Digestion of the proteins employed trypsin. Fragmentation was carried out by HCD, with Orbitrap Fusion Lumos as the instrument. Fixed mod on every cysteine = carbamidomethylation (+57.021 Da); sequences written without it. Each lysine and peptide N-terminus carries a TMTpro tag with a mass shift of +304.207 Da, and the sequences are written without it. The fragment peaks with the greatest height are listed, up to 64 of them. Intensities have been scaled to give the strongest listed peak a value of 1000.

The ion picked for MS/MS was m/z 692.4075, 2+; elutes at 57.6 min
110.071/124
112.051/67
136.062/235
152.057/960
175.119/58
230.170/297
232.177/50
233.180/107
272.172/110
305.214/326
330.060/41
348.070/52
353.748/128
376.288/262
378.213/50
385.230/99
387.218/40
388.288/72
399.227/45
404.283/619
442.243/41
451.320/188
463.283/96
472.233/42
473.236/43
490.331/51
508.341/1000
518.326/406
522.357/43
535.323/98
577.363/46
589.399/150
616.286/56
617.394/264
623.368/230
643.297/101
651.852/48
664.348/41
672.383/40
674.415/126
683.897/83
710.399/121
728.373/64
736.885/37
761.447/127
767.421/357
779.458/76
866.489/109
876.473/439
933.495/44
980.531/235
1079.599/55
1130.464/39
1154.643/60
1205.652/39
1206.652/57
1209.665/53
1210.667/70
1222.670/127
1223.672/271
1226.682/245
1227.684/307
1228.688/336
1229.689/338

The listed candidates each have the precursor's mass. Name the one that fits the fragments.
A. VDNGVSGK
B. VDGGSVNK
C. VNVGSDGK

C; VNVGSDGK. Number of matched b and y ions: 6 for A, 4 for B and 14 for C.

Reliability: confident, 99%
Peaks accounted for:
451.320 → y1+
508.341 → y2+
623.368 → y3+
710.399 → y4+
767.421 → y5+
866.489 → y6+
980.531 → y7+
404.283 → b1+
518.326 → b2+
617.394 → b3+
674.415 → b4+
761.447 → b5+
876.473 → b6+
933.495 → b7+
376.288 → a1+
490.331 → a2+
589.399 → a3+
683.897 → p-NH3++
305.214 → tag ion